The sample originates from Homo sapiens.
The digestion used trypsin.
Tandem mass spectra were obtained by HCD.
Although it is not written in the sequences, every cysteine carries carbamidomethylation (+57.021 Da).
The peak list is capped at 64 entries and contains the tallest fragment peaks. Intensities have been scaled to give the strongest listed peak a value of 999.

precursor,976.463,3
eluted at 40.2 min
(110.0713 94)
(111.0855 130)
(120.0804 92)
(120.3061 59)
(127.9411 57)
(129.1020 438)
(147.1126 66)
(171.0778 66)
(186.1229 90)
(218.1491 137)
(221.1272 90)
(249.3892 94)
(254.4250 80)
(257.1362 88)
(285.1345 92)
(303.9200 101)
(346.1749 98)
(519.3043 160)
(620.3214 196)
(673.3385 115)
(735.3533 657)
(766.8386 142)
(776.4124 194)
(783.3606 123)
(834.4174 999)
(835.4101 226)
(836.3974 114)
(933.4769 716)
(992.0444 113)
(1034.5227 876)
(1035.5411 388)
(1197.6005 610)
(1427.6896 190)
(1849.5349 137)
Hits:
1. GKPVHHFM(ox)NTSTFTEYTVVDESSVAK (0.90)
Modified residues: oxidation on M8 | Chemical formula: C129H195N33O43S | Theoretical neutral mass: 2926.3807 Da | Bond coverage: 11 of 25 | Protein match: All-trans-retinol dehydrogenase [NAD(+)] ADH7 (ADH7, P40394) | Protein's organism: Homo sapiens | Order not shown by the fragments: G1-K2, P3-H5, H6-F13, T14-E15, E21-V24
Annotation:
y1 147.1126
y2 218.1491
y6 620.3214
y7 735.3533
y8 834.4174
y9 933.4769
y10 1034.5227
y11 1197.6005
y13 1427.6896
b2 186.1229
b5 519.3043
y1-H2O 129.1020
internal-HF 285.1345
Imm-H 110.0713
Imm-F 120.0804